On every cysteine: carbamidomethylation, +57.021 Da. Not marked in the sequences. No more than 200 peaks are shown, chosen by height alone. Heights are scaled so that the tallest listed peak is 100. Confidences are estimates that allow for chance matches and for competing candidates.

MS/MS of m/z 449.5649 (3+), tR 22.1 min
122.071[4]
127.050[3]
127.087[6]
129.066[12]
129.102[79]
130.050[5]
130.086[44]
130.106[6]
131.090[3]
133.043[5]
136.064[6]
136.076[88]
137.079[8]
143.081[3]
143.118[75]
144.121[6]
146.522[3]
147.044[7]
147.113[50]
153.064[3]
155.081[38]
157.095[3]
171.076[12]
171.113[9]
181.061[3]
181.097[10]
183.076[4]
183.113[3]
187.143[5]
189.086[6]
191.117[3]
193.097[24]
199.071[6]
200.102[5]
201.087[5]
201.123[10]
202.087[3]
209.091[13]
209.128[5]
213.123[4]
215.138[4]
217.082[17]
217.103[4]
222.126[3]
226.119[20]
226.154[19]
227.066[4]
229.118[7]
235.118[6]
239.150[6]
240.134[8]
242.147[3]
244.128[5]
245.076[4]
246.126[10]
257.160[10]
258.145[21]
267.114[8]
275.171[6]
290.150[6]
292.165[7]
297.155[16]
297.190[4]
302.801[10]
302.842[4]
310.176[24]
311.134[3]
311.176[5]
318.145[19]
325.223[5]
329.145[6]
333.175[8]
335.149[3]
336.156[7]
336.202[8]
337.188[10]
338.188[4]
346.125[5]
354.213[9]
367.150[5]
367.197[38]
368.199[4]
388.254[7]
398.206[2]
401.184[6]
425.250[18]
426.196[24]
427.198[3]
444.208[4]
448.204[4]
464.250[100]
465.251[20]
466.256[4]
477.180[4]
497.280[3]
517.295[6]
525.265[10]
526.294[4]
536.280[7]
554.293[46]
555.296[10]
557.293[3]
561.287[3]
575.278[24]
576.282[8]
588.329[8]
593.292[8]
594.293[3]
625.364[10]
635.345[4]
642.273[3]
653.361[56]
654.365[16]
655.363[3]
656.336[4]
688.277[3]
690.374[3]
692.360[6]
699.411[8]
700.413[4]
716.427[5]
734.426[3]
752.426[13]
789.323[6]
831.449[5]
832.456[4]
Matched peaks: 147.113 y1; 275.171 y2; 388.254 y3; 517.295 y4; 588.329 y5; 716.427 y6; 831.449 y7; 171.113 b2; 129.102 y1-H2O; 130.086 y1-NH3; 257.160 y2-H2O; 258.145 y2-NH3; 699.411 y6-NH3; 143.118 a2; 130.106 y1-H2O isotope; 131.090 y1-NH3 isotope; 144.121 a2 isotope; 700.413 y6-NH3 isotope; 832.456 y7 isotope
Hits:
* GLTDEDKAEIQK (prob. 99%)
Chemical formula: C56H95N15O23 | Precursor mass error: +0.3 ppm | Matched intensity: 24% | Bonds covered: 8 of 11 | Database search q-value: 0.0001 | Source protein: Exported protein (PMI1297, B4EVY8) | Observed mass: 1345.673 Da | Residues the ladder does not order: G1-L2, T3-E5
Likely co-fragmented peptide: KPQAEVVEPGYK/3 at m/z 448.91, with 226.154 b2; 310.176 y2; 354.213 b3; 367.197 y3; 425.250 b4; 464.250 y4; 554.293 b5; 593.292 y5; 653.361 b6; 692.360 y6; 752.426 b7

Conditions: The study covers Candida albicans and Proteus mirabilis HI4320. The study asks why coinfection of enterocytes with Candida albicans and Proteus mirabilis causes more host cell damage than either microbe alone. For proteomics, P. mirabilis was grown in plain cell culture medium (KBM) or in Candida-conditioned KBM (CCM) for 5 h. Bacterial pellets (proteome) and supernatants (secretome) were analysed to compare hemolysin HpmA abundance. Sample details: strain: HI4320; medium: KBM cell culture medium; treatment: none (unconditioned medium); time: 5 h. Proteins were subjected to digestion with trypsin. Mass spectrometer: Q Exactive HF.